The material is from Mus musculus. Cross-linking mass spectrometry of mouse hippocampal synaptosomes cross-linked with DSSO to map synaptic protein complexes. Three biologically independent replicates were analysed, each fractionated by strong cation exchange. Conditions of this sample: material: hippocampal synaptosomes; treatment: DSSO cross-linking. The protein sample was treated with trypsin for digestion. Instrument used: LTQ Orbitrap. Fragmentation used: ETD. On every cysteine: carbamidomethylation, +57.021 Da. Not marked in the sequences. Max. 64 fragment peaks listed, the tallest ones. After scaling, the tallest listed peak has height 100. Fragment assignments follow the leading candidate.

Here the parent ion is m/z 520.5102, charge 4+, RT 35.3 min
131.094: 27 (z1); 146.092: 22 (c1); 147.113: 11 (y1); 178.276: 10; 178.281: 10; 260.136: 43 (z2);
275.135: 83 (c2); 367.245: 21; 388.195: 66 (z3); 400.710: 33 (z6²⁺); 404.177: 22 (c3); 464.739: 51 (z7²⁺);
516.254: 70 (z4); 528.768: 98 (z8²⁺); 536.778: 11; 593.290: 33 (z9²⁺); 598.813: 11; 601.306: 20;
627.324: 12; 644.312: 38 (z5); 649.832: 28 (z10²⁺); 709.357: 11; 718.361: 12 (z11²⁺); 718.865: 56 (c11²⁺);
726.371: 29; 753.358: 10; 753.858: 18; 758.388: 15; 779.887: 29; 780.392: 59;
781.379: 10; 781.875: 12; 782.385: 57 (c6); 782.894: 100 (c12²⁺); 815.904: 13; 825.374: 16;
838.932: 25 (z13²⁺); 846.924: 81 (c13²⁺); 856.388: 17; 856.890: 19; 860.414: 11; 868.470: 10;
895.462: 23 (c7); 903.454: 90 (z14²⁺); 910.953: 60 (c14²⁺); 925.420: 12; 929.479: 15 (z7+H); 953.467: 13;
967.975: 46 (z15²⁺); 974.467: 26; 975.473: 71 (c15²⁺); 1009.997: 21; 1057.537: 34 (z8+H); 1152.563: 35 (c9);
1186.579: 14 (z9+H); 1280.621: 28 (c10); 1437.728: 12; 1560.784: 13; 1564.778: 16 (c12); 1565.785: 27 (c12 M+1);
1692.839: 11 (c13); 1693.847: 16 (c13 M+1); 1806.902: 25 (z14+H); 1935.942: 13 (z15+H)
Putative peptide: QEELQHLEQQRQQQEK
Reliability: 99%
Intensity explained: 76%
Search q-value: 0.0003
Source protein: Plectin (Plec, Q9QXS1)
Residues: 2715-2730
Neutral mass: 2078.012 Da
Residues the ladder does not order: L4-Q5